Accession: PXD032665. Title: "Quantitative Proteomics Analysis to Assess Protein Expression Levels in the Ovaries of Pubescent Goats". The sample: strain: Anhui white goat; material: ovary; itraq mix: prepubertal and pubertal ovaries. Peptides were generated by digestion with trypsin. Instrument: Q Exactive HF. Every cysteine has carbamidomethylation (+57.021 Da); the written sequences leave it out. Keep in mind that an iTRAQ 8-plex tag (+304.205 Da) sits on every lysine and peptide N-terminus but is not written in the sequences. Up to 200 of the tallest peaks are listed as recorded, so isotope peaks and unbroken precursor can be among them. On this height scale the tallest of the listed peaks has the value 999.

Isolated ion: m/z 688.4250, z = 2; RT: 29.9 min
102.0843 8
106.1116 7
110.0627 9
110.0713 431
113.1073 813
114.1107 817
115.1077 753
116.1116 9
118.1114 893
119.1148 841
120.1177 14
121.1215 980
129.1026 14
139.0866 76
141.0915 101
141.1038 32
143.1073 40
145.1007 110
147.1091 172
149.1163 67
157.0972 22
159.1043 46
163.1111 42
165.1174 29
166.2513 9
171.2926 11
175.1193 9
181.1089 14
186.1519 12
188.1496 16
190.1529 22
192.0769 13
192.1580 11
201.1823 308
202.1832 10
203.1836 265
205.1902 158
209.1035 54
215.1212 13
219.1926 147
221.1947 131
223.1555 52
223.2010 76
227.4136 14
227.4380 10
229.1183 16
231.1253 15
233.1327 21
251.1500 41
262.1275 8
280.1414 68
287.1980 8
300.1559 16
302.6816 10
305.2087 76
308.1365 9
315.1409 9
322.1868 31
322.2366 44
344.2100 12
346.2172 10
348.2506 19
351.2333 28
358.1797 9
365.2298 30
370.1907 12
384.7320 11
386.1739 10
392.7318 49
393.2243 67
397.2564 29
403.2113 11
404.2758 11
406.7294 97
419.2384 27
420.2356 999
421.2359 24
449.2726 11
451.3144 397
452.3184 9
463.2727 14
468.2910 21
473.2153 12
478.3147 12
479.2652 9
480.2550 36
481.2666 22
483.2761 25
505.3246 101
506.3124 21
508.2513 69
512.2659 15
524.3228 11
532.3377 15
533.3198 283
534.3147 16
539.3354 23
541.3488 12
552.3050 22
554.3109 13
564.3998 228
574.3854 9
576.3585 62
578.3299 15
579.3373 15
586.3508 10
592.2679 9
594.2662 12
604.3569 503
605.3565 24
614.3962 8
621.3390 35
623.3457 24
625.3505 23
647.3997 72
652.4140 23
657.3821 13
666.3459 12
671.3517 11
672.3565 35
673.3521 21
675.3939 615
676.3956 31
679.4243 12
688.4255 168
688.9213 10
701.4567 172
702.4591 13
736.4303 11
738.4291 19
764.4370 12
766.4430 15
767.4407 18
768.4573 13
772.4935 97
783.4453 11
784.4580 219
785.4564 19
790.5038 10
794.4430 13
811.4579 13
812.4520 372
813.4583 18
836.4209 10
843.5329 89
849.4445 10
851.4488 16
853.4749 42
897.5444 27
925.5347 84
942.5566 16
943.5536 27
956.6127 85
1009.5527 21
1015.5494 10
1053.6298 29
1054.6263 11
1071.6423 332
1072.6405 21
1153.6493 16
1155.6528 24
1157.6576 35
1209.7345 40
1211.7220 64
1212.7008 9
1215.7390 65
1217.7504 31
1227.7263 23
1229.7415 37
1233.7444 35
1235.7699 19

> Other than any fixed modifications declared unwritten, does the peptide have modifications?
Nope.

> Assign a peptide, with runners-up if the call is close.
1) DIAAHIK (0.99)

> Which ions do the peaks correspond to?
imm H at 110.0713, reporter ion at 113.1073, reporter ion at 114.1107, reporter ion at 115.1077, reporter ion at 116.1116, reporter ion at 118.1114, reporter ion at 119.1148, reporter ion at 120.1177, reporter ion at 121.1215, internal AH-CO at 181.1089, internal AH at 209.1035, internal HI-CO at 223.1555, internal HI at 251.1500, tag ion at 305.2087, internal AHI at 322.1868, internal IAAH at 393.2243, b5++ at 406.7294, b1 at 420.2356, b1 iso1 at 421.2359, y1 at 451.3144, y1 iso1 at 452.3184, b6++ at 463.2727, a2 at 505.3246, b2 at 533.3198, y2 at 564.3998, a3 at 576.3585, b3-H2O at 586.3508, b3 at 604.3569, b3 iso1 at 605.3565, a4 at 647.3997, b4-H2O at 657.3821, b4 at 675.3939, b4 iso1 at 676.3956, prec-H2O++ at 679.4243, prec++ at 688.4255, prec++ iso1 at 688.9213, y3 at 701.4567, y3 iso1 at 702.4591, y4 at 772.4935, a5 at 784.4580, a5 iso1 at 785.4564, b5-H2O at 794.4430, b5 at 812.4520, b5 iso1 at 813.4583, y5 at 843.5329, a6 at 897.5444, b6 at 925.5347, y6 at 956.6127

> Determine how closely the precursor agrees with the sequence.
Computed m/z 688.4295, giving -6.5 ppm error.

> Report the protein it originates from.
Dynein light chain (A0A8C2RF49), residues 37 to 43; the same sequence is also encoded elsewhere (other genes: 2).